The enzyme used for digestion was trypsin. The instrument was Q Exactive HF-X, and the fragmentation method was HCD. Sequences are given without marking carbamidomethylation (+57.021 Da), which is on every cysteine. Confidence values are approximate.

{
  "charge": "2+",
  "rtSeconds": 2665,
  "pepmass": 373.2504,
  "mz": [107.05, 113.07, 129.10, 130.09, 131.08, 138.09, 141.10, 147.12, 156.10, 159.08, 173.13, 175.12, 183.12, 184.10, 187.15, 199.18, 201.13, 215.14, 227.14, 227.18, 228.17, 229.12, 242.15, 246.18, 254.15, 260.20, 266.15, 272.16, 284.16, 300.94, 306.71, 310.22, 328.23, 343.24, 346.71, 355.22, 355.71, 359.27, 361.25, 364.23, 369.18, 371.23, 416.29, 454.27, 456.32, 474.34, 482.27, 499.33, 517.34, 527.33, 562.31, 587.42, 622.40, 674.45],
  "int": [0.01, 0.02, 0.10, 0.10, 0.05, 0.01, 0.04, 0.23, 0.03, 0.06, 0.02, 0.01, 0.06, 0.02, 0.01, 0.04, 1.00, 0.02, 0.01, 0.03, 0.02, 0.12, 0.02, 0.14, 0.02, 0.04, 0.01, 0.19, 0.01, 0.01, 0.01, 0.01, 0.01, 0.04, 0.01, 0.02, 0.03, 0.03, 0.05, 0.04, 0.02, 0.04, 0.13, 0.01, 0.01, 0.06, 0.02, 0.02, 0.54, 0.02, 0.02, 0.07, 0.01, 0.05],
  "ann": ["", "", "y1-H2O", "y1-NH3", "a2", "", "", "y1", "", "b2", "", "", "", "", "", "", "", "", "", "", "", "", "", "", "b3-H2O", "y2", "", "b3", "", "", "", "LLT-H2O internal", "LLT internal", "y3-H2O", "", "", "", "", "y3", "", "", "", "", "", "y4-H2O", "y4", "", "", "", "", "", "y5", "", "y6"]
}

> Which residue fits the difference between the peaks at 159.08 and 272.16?
That is a gap of 113.08, so it matches leucine or isoleucine (L/I) (residue mass 113.08).

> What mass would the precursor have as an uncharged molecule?
The m/z less the proton mass (1.00728), all multiplied by 2, is 744.486 Da.

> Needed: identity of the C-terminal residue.
K, that is, lysine.

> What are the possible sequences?
#1 ASLLTIK (0.99)

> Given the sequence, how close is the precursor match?
The m/z should be 373.2445 in theory, so the error is +15.7 ppm.

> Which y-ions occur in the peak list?
y1, y2, y3, y4, y5 and y6.

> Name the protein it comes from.
ATP synthase gamma chain (atpG, A0A1D2LG36, Brochothrix thermosphacta), residues 2 to 8.